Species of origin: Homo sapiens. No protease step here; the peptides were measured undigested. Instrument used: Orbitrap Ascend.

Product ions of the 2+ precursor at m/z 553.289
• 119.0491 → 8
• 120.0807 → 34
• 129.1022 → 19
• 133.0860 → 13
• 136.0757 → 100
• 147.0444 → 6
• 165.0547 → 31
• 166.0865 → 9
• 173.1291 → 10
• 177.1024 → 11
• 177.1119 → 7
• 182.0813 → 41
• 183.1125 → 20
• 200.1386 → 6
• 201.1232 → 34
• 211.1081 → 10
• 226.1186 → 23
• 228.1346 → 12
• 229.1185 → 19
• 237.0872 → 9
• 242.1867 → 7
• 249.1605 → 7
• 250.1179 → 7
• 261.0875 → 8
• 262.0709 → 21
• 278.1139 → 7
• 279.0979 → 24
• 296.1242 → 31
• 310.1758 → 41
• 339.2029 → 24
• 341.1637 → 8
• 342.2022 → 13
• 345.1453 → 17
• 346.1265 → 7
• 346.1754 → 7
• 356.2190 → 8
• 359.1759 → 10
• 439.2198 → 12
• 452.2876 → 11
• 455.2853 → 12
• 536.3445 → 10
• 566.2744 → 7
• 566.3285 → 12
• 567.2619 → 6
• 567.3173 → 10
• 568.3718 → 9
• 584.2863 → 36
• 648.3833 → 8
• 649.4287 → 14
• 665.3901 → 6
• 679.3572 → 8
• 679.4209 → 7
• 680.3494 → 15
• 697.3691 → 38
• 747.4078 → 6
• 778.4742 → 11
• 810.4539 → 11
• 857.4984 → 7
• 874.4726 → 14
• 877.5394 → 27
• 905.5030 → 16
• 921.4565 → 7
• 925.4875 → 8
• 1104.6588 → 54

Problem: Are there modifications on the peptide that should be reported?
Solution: Nope.

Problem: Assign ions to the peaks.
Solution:
- 182.0813: y(1)
- 296.1242: y(2)
- 747.4078: y(6)
- 228.1346: b(2)
- 359.1759: b(3)
- 584.2863: b(5)
- 697.3691: b(6)
- 810.4539: b(7)
- 278.1139: y(2)-H2O
- 279.0979: y(2)-NH3
- 211.1081: b(2)-NH3
- 341.1637: b(3)-H2O
- 566.2744: b(5)-H2O
- 567.2619: b(5)-NH3
- 679.3572: b(6)-H2O
- 680.3494: b(6)-NH3
- 200.1386: a(2)
- 339.2029: PQL internal
- 452.2876: PQLL internal
- 566.3285: PQLLN internal
- 136.0757: imm(Y)

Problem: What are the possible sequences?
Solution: QVMPQLLNY (near certain, 99%)
Probable second peptide in the scan: EVVELLIKY, 2+, precursor 553.33. Ions: b(2) 229.1185, y(2) 310.1758, y(4) 536.3445, y(5) 649.4287, y(6) 778.4742, y(7) 877.5394